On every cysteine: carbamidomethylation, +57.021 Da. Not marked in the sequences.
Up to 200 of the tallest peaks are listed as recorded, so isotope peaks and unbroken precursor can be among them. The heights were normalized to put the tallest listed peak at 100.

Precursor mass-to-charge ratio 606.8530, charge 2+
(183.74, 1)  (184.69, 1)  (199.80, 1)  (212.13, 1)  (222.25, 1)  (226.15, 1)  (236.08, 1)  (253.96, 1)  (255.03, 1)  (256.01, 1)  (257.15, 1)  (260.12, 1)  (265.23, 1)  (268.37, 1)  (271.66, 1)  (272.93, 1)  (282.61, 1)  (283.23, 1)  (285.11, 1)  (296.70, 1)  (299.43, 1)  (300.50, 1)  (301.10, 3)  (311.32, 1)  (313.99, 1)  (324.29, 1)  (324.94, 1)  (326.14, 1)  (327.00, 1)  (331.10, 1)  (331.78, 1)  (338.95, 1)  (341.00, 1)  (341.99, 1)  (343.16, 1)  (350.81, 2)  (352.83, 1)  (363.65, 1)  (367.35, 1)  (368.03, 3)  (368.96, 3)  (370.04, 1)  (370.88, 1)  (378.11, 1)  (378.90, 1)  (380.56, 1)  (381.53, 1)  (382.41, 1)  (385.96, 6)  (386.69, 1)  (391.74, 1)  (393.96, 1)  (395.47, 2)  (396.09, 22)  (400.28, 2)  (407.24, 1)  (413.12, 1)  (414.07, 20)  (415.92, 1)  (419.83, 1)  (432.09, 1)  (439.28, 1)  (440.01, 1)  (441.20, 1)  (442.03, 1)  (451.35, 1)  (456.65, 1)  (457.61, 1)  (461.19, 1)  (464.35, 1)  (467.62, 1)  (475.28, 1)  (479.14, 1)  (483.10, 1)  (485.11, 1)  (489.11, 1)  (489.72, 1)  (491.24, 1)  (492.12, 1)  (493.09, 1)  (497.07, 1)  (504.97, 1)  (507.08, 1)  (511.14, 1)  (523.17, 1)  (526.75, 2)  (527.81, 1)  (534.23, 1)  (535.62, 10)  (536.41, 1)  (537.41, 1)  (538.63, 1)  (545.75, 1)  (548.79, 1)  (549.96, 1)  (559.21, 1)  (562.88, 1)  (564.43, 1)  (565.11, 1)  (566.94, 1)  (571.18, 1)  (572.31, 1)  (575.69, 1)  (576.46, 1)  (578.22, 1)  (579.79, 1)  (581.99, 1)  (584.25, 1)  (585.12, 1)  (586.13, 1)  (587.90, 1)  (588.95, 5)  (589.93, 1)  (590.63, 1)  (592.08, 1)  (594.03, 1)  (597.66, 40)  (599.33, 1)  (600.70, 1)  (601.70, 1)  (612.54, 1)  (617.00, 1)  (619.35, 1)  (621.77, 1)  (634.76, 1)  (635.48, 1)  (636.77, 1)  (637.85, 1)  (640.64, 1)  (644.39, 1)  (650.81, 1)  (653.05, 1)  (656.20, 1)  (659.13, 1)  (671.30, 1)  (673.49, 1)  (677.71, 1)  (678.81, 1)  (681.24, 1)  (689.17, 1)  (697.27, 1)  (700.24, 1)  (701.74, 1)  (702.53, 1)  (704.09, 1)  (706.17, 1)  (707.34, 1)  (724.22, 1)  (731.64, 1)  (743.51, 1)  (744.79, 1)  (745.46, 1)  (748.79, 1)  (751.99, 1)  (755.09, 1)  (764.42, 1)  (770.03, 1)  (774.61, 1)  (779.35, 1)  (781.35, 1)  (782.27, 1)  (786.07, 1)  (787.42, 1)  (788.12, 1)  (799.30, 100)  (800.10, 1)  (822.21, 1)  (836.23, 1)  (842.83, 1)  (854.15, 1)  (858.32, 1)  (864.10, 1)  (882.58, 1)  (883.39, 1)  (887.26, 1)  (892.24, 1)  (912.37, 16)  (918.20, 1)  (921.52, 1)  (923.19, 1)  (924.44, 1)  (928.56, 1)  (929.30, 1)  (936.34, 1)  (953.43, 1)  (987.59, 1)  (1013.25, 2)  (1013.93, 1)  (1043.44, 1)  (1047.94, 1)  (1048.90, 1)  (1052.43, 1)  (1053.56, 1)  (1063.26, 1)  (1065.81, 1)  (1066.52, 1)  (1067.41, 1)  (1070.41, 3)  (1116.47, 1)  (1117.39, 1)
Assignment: AAGTLPVNGTALK (0.99)
PTMs: none; Error: +3.3 ppm; Bonds covered: 3 of 12; Protein: Phosphoglucomutase (C8U37_106131, A0A2T5IMG8); Residues: 344-356; Taxon: Trichococcus patagoniensis; Neutral mass: 1211.691 Da
Peak labels: 799.30 (y8) | 912.37 (y9) | 1070.41 (y11) | 535.62 (y11 2+) | 301.10 (b4) | 414.07 (b5) | 526.75 (y11-H2O 2+) | 396.09 (b5-H2O) | 385.96 (a5) | 597.66 (parent-H2O 2+)

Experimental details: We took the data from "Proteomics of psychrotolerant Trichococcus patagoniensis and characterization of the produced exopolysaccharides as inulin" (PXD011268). Sample origin: Trichococcus patagoniensis. Experimental condition: strain: DSM 18806T; material: cells; treatment: growth at 0 °C; extract: French press lysate, in-gel tryptic digest; fraction: gel slice b. Proteolysis: trypsin. Which instrument and fragmentation? LTQ Orbitrap and CID. Low-resolution MS/MS; allow 0.5 m/z on fragment masses.